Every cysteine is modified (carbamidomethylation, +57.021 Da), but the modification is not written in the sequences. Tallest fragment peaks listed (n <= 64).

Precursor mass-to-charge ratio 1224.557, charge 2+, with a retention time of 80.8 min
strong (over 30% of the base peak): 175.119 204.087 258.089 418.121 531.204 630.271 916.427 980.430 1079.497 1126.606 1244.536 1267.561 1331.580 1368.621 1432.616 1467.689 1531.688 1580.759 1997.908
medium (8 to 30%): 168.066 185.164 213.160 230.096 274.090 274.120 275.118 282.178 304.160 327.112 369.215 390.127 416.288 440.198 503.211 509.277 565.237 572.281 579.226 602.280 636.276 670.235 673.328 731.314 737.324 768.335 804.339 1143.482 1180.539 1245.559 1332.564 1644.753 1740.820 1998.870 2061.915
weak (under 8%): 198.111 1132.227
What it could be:
1. LVSSPCCIVTSTYGWTANM(ox)ER (secure, 99%)
Modified residues: oxidation on M19; Molecular formula: C103H162N28O35S3; Intensity explained: 66%; Cleavages seen: 14 of 20; Source protein: Heat shock protein HSP 90-beta (HSP90AB1, P08238); Taxon: Homo sapiens; Neutral mass: 2447.099 Da; Residues the ladder does not order: L1-V2, S3-C7, G14-W15
Assignments: y1 at 175.119 | a2 at 185.164 | b2 at 213.160 | b3-H2O at 282.178 | y2 at 304.160 | b4-H2O at 369.215 | PCC internal at 418.121 | PCCI internal at 531.204 | y4 at 565.237 | y5-CH4SO at 572.281 | PCCIV internal at 630.271 | y5 at 636.276 | y6-CH4SO at 673.328 | y6 at 737.324 | b7 at 804.339 | y8-CH4SO at 916.427 | y8 at 980.430 | y9-CH4SO at 1079.497 | y9 at 1143.482 | y10-CH4SO at 1180.539 | y10 at 1244.536 | y11 at 1331.580 | y12-CH4SO at 1368.621 | y12 at 1432.616 | y13-CH4SO at 1467.689 | y13 at 1531.688 | y14 at 1644.753 | b18 at 1997.908

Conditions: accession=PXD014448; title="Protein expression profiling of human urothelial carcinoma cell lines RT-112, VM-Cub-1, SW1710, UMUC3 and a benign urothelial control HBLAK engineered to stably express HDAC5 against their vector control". The analysed material came from Homo sapiens. The protease here was trypsin. Instrument: Q Exactive; fragmentation: HCD.